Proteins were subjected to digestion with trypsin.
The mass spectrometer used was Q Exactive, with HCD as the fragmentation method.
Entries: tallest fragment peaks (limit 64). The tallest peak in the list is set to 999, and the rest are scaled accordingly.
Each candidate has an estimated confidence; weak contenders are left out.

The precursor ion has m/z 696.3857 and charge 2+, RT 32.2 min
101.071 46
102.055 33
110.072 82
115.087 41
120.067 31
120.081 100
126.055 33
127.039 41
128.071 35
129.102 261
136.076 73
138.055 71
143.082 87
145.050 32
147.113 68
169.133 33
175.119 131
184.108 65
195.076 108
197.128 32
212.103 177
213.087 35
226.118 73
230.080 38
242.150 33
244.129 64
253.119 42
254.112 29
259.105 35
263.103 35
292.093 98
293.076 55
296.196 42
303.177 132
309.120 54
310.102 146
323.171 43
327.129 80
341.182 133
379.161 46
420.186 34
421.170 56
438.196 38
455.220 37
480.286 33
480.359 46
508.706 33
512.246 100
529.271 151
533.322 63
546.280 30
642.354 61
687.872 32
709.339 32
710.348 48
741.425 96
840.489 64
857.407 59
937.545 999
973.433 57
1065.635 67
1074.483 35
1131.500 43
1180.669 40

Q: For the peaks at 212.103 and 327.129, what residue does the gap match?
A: Subtraction gives 115.026, which matches the residue mass of aspartate (D) (115.027).

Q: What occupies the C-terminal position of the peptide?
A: That is arginine (R).

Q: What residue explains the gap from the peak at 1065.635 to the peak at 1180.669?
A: The step is 115.034; aspartate (D) has residue mass 115.027 and matches it.

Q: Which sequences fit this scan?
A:
1. NPDKPVVIPEQR: very high

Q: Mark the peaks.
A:
Q immonium: 101.071
E immonium: 102.055
internal PV-CO: 169.133
y1: 175.119
a2: 184.108
b2-NH3: 195.076
internal PV: 197.128
b2: 212.103
internal PD: 213.087
internal DK: 244.129
internal PVV: 296.196
y2: 303.177
b3-H2O: 309.120
b3-NH3: 310.102
b3: 327.129
internal PDK: 341.182
b4-NH3: 438.196
b4: 455.220
y4-NH3: 512.246
y4: 529.271
y9++: 533.322
y5: 642.354
p-NH3++: 687.872
y6: 741.425
y7: 840.489
y8: 937.545
y9: 1065.635
y10: 1180.669

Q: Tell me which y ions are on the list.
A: y1, y2, y4, y5, y6, y7, y8, y9 and y10.

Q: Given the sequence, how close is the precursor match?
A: Expected m/z 696.3857; deviation 0.0 ppm.

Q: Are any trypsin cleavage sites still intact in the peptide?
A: The peptide contains none.

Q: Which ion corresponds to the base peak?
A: That peak, m/z 937.545, is y8: the last 8 residues (PVVIPEQR), charge 1+.